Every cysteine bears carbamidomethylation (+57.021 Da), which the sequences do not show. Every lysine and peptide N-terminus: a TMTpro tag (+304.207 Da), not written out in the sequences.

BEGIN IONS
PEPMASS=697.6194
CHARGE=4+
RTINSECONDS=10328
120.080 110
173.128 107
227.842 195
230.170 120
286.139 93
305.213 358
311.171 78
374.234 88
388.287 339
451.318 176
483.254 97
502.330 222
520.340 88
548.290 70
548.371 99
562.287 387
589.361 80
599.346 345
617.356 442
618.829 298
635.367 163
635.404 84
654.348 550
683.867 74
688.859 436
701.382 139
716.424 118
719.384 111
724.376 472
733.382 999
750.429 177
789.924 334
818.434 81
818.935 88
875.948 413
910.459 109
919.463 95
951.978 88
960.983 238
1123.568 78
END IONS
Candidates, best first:
* DRPSFSEIASALGDSTVDSKP, probability 0.99
Modified residues: only the fixed ones | Elemental formula: C108[13C]14H197N27[15N]4O42 | Bond coverage: 11 of 20 | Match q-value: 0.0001 | Species: Homo sapiens | Observed mass: 2786.448 Da | Order not fixed by the main ion series: D1-E7, S10-A11, T16-V17, K20-P21
What each peak is:
548.371	y2
635.404	y3
750.429	y4
1123.568	b7
562.287	b7++
618.829	b8++
654.348	b9++
733.382	b11++
789.924	b12++
818.434	b13++
875.948	b14++
919.463	b15++
688.859	b10-H2O++
724.376	b11-H2O++
910.459	b15-H2O++
960.983	b16-H2O++
286.139	int(LGD)
502.330	int(SK-H2O)
520.340	int(SK)
617.356	int(DSK-H2O)
635.367	int(DSK)
120.080	imm. F
305.213	whole tag
818.935	b13++ isotope

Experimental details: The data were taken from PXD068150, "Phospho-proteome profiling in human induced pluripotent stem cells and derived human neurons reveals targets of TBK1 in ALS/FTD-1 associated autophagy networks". The sample was prepared from Homo sapiens. Sample details: method: TMTpro 18-plex, Orbitrap HCD MS2. Protein digestion was performed with trypsin. The data were collected using HCD fragmentation.